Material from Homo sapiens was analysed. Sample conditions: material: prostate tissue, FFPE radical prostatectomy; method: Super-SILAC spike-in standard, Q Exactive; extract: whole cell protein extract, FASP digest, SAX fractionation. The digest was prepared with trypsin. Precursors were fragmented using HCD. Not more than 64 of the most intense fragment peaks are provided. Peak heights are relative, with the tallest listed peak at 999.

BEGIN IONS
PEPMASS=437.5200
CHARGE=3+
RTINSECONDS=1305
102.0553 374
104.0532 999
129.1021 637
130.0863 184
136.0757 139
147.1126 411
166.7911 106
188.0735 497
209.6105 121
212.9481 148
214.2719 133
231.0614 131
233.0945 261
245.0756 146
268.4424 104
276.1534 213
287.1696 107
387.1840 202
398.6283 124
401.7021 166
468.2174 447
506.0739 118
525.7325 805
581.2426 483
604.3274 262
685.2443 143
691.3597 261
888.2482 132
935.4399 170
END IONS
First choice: MEN[Deamidated]DESAKEEK (prob. 0.99)
Modified residues: deamidation on N3
Molecular formula: C51H83N13O25S
Calculated monoisotopic mass: 1309.5344 Da
Precursor mass error: +2.9 ppm
Source protein: Myelin expression factor 2 (MYEF2, Q9P2K5)
Organism: Homo sapiens
Observed mass: 1309.538 Da
Order not fixed by the main ion series: M1-E2, D4-E5, A7-E9
Fragment ions: 102.0553 immonium E, 104.0532 immonium M, 129.1021 y1-H2O, 130.0863 y1-NH3, 147.1126 y1, 231.0614 N[Deamidated]D internal, 233.0945 a2, 245.0756 EN[Deamidated] internal, 276.1534 y2, 287.1696 SAK internal, 387.1840 y3-H2O, 401.7021 y7-H2O^2+, 468.2174 y8^2+, 525.7325 y9^2+, 581.2426 y10-H2O^2+, 604.3274 y5, 691.3597 y6, 935.4399 y8